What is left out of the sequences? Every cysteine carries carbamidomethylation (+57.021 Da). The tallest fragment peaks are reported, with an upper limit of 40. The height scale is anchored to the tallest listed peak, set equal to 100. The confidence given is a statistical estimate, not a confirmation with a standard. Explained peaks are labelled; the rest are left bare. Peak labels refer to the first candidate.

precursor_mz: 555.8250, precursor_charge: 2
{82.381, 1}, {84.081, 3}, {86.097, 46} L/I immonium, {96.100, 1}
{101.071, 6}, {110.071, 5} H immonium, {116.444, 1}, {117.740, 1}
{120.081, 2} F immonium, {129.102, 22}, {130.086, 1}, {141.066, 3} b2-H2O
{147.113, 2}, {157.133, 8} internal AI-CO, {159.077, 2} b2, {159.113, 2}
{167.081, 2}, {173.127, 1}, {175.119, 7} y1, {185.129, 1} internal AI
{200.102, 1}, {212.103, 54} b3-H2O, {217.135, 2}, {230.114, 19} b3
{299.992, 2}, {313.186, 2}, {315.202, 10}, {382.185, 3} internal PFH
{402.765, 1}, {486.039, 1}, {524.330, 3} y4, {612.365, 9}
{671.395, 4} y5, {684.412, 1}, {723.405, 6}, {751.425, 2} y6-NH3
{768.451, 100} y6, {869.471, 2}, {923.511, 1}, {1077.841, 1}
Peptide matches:
* ASAIPFHVLR (prob. 99%)
Modified residues: none
Molecular formula: C52H83N15O12
Calculated monoisotopic mass: 1109.6346 Da
Precursor mass error: +0.8 ppm
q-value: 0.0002
Organism: Nitrososphaera viennensis
Order taken from the database: A1-S2, H7-L9

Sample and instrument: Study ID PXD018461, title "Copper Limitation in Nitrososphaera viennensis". The sample originates from Nitrososphaera viennensis EN76. Recorded for this sample: strain: EN76; material: cells; treatment: copper limitation (TETA chelator); time: 13 days; extract: TRIzol protein extract. Proteins were proteolysed with trypsin. Measured on Q Exactive Plus. Processing: isotope clusters collapsed and converted to charge 1; other peaks left as measured.